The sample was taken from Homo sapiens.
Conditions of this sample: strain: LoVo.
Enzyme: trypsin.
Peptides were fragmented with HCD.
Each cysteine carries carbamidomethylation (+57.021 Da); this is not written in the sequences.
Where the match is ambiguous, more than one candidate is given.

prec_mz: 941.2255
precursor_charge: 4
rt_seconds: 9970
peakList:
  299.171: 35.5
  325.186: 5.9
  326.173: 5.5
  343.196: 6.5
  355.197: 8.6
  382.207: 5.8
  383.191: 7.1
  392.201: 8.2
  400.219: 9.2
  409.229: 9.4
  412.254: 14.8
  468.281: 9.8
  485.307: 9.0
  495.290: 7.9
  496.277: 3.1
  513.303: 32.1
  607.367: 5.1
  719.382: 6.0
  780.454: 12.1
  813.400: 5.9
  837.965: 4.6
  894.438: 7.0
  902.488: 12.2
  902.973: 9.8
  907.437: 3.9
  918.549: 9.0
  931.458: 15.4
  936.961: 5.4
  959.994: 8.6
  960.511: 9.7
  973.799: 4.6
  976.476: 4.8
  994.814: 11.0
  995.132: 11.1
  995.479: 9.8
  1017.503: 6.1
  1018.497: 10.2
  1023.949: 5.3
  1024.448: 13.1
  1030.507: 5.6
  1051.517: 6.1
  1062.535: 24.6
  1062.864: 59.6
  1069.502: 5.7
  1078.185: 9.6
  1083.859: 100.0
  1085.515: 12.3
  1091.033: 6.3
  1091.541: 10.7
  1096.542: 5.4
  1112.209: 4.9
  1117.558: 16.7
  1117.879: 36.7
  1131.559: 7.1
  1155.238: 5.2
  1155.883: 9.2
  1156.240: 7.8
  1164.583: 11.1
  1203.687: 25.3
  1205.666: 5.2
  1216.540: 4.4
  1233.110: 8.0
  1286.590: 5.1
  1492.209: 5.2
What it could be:
- GLQLTPGIGGM(+15.99)QQHFFDDEDRTVPSTPTLVVPHR, 0.99
Precursor mass error: +2.6 ppm
Matched intensity: 55%
Cleavages seen: 17 of 33
From protein: Nucleoprotein TPR (TPR, P12270)
Location: 2112-2145
Precursor neutral mass: 3760.873 Da
Interpreted peaks: 409.229 (y3 +PHR), 607.367 (y5 +VV), 918.549 (y8 +PTL), 1203.687 (y11 +PST), 837.965 (y15++), 902.488 (y16++ +E), 959.994 (y17++ +D), 1017.503 (y18++ +D), 1091.033 (y19++ +F), 1164.583 (y20++ +F), 1233.110 (y21++ +H), 994.814 (y26+++), 1051.517 (y28+++ +GI), 1083.859 (y29+++ +P), 1117.558 (y30+++ +T), 1155.238 (y31+++ +L), 299.171 (b3 +GLQ), 412.254 (b4 +L), 513.303 (b5 +T), 780.454 (b8 +PGI), 1085.515 (b30+++), 392.201 (y3-NH3), 495.290 (b5-H2O), 496.277 (b5-NH3), 485.307 (a5), 936.961 (precursor-NH3++++), 325.186 (internal PGIG), 343.196 (internal QLT), 382.207 (internal PGIGG), 383.191 (internal PSTP), 1091.541 (y19++ isotope)